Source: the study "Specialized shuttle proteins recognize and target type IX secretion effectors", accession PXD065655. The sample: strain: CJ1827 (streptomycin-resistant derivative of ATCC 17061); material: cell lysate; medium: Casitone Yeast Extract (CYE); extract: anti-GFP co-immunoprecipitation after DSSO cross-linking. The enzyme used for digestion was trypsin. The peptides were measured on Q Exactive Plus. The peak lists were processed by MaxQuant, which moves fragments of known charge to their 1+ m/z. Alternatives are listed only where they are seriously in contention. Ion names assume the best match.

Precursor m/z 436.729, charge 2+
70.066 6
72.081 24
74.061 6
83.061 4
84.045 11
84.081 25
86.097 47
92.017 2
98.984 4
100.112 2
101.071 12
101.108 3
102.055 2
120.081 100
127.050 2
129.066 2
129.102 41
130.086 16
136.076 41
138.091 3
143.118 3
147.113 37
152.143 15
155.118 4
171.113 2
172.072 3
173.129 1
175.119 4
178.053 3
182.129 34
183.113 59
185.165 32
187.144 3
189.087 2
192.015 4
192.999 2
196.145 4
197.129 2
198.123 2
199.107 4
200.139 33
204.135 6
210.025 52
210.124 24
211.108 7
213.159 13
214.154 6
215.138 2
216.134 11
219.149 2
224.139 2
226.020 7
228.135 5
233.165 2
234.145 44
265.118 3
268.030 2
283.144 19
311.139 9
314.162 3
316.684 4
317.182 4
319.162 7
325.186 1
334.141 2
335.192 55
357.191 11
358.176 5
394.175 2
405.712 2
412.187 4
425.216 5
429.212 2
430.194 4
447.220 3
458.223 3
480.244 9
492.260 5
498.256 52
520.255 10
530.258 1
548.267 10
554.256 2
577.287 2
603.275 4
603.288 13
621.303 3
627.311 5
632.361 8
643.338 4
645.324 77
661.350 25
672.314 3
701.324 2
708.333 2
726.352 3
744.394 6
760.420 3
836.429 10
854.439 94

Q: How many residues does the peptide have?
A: 7 residues.

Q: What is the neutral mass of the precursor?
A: From (m/z − 1.00728) × 2 we get 871.443 Da.

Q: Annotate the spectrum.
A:
| m/z | ion |
|---|---|
| 72.08 | imm. V |
| 74.06 | imm. T |
| 84.05 | imm. Q-NH3 |
| 84.08 | imm. K-NH3 |
| 101.07 | a1 |
| 101.11 | imm. K |
| 120.08 | imm. F |
| 129.10 | y1-H2O |
| 130.09 | y1-NH3 |
| 136.08 | imm. Y |
| 147.11 | y1 |
| 189.09 | internal TS |
| 200.14 | a2 |
| 210.12 | b2-H2O |
| 211.11 | b2-NH3 |
| 216.13 | y2-H2O |
| 228.14 | b2 |
| 234.15 | y2 |
| 265.12 | internal YT |
| 283.14 | internal FY-CO |
| 311.14 | internal FY |
| 314.16 | y5-H2O^2 |
| 317.18 | y3-H2O |
| 335.19 | y3 |
| 357.19 | b3-H2O |
| 358.18 | b3-NH3 |
| 394.18 | internal FYT-H2O |
| 412.19 | internal FYT |
| 480.24 | y4-H2O |
| 498.26 | y4 |
| 520.26 | b4-H2O |
| 621.30 | b5-H2O |
| 627.31 | y5-H2O |
| 645.32 | y5 |
| 708.33 | b6-H2O |
| 726.35 | b6 |
| 744.39 | y6 |

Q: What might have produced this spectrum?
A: QVFYTSK [0.99]